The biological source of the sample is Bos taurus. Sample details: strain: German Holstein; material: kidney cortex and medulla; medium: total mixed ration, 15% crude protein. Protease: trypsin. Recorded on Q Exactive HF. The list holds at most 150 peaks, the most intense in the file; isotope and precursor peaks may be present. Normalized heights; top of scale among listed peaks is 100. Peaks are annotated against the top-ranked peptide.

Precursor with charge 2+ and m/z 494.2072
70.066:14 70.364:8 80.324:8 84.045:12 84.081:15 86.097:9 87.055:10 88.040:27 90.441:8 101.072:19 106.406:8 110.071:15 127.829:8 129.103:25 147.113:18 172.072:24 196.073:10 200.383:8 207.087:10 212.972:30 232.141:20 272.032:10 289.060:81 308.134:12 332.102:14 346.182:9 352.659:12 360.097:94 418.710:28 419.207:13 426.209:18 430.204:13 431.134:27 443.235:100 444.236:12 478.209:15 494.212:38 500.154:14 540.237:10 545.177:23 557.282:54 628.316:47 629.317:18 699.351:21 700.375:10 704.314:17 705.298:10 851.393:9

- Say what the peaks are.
  232.141 y2, 346.182 y3, 443.235 y4, 557.282 y5, 628.316 y6, 699.351 y7, 418.710 y8++, 289.060 b2, 360.097 b3, 431.134 b4, 545.177 b5, 426.209 y4-NH3, 332.102 a3, 172.072 int. NG, 70.066 Imm-P, 87.055 Imm-N, 110.071 Imm-H, 444.236 y4 M+1, 629.317 y6 M+1

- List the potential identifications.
  C(triox)HAANPNGR
Confidence: 90%
Competing matches: none close

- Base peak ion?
  What appears at m/z 443.235 is y4, namely the last 4 residues (PNGR), charge 1+.

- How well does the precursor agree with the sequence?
  From the calculated m/z, 494.2067, an error of +1.0 ppm follows.